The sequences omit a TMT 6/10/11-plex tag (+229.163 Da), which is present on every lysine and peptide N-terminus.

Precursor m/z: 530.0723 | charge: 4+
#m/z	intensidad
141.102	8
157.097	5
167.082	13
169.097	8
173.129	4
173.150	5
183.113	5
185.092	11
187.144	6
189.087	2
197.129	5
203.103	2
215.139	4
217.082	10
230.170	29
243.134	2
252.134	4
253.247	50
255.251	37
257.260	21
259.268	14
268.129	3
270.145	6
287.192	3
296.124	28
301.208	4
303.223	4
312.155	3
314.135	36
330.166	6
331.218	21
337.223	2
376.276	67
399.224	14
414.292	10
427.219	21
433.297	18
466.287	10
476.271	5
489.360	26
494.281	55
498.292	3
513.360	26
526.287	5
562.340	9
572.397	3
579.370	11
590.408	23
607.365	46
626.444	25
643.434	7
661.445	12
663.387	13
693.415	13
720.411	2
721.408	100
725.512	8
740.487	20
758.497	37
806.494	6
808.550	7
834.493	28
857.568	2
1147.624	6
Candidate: TYLNLPSEIVPATLK
Confidence: 0.99
PTMs: only the fixed ones
Formula: C93[13C]8H167N19[15N]2O27
Calculated mass: 2116.2549 Da
Precursor mass error: +2.4 ppm
Intensity explained: 72%
Measured neutral mass: 2116.260 Da
Order taken from the database: P6-E8
Peak labels:
y1: 376.276
y2: 489.360
y3: 590.408
y4: 661.445
y5: 758.497
y6: 857.568
b1: 331.218
b2: 494.281
b3: 607.365
b4: 721.408
b5: 834.493
b8: 1147.624
y3-18: 572.397
y3-17^2: 287.192
y4-18: 643.434
y5-18: 740.487
b2-18: 476.271
a1: 303.223
a2: 466.287
a3: 579.370
a4: 693.415
a5: 806.494
int. PA-28: 141.102
int. PS-28: 157.097
int. PS-18: 167.082
int. PA: 169.097
int. PS: 185.092
int. TL-28: 187.144
int. SE-28: 189.087
int. VP: 197.129
int. TL: 215.139
int. SE: 217.082
int. EI: 243.134
int. PAT-18: 252.134
int. PAT: 270.145
int. PSE-18: 296.124
int. SEI-18: 312.155
int. PSE: 314.135
int. SEI: 330.166
int. LPSE: 427.219
int. PSEIV: 526.287
whole tag: 230.170

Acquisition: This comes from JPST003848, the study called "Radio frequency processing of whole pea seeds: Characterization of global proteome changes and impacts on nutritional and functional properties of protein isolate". The biological source of the sample is Lathyrus oleraceus subsp. oleraceus. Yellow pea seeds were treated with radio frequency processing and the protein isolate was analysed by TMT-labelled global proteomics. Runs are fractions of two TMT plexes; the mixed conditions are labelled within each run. Sample conditions: material: seed protein isolate. Enzyme used for proteolysis: trypsin. MS/MS acquired on Q Exactive.